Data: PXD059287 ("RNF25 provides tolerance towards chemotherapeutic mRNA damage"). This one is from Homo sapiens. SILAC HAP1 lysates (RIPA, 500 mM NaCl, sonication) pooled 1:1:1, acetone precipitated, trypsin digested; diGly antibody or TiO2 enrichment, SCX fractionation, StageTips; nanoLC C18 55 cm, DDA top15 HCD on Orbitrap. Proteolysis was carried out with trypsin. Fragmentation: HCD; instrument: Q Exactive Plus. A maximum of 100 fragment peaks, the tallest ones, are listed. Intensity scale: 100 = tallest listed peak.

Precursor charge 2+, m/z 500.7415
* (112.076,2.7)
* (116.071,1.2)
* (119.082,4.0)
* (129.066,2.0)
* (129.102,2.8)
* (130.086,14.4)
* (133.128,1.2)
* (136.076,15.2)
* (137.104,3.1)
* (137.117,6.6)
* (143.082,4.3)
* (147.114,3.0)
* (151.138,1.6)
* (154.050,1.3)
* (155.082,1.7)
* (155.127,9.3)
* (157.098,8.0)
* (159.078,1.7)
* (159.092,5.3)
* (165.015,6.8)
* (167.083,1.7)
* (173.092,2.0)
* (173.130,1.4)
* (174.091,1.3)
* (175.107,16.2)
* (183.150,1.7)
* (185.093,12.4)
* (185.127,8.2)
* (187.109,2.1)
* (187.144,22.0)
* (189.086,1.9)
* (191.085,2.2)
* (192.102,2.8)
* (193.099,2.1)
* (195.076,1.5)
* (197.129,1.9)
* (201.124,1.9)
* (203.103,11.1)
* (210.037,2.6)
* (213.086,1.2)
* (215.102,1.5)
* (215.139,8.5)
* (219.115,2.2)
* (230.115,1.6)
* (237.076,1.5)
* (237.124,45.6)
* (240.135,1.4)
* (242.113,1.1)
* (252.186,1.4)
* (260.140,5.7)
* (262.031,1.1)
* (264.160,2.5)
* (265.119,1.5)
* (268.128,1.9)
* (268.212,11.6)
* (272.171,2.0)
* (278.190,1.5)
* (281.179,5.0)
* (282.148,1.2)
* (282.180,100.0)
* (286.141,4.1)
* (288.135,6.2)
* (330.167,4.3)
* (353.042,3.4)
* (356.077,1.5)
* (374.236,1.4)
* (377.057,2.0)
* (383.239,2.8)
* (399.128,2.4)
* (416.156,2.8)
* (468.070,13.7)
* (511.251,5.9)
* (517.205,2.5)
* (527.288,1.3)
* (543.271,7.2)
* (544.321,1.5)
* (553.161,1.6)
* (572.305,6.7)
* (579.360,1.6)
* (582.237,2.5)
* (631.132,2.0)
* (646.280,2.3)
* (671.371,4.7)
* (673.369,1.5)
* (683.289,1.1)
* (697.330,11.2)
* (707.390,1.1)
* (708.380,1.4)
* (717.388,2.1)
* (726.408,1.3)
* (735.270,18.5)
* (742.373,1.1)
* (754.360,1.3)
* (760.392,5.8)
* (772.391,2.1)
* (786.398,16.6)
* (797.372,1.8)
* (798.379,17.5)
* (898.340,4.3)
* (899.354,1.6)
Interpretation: TTTWNDPR[+10.0083] [very high, 99%]
Modifications: a heavy SILAC label on R8 | Formula: C36[13C]6H63N9[15N]4O15 | Calculated mass: 999.4649 Da | Error: +3.5 ppm | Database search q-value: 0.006 | From protein: BAG family molecular chaperone regulator 3 (BAG3, O95817) | Species: Homo sapiens | Stretches of unproven order: N5-D6
Peak assignments:
185.127	y1 +R[+10.0083]
282.180	y2 +P
511.251	y4 +ND
697.330	y5 +W
798.379	y6 +T
203.103	b2 +TT
185.093	b2-H2O
286.141	b3-H2O
175.107	a2
416.156	int WND
517.205	int TWND
159.092	W immonium